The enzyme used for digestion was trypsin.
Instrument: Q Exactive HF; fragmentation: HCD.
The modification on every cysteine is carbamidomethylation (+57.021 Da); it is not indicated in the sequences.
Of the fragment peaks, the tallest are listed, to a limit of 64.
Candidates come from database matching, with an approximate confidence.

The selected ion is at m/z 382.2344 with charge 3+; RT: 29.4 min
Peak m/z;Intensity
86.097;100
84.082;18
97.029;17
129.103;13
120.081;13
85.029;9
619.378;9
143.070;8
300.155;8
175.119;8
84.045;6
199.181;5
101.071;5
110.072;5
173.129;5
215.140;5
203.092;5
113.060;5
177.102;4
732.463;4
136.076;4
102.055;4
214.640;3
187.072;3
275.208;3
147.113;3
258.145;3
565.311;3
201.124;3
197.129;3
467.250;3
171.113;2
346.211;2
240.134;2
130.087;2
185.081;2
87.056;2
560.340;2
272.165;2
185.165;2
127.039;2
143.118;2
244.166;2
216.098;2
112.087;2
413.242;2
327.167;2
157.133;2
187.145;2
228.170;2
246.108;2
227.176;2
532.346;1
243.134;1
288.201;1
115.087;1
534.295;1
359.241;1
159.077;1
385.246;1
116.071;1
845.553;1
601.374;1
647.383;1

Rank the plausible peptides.
LGEIISGTVKK
Estimated confidence: secure, 99%
Alternative assignments: nothing close

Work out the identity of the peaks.
imm. E-H2O at 84.045 | imm. K-NH3 at 84.082 | imm. L/I at 86.097 | imm. E at 102.055 | y1-H2O at 129.103 | y1-NH3 at 130.087 | a2 at 143.118 | y1 at 147.113 | internal GT at 159.077 | b2 at 171.113 | internal IS-CO at 173.129 | internal GE at 187.072 | internal II-CO at 199.181 | internal IS at 201.124 | internal EI-CO at 215.140 | internal II at 227.176 | internal VK at 228.170 | internal ISG-H2O at 240.134 | internal EI at 243.134 | internal SGT at 246.108 | internal ISG at 258.145 | y2 at 275.208 | b3 at 300.155 | a4 at 385.246 | b4 at 413.242 | y5 at 532.346 | y6 at 619.378 | y7 at 732.463 | y8 at 845.553

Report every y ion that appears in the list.
y1, y2, y5, y6, y7 and y8.

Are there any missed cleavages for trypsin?
Count: 1. Location: after K10.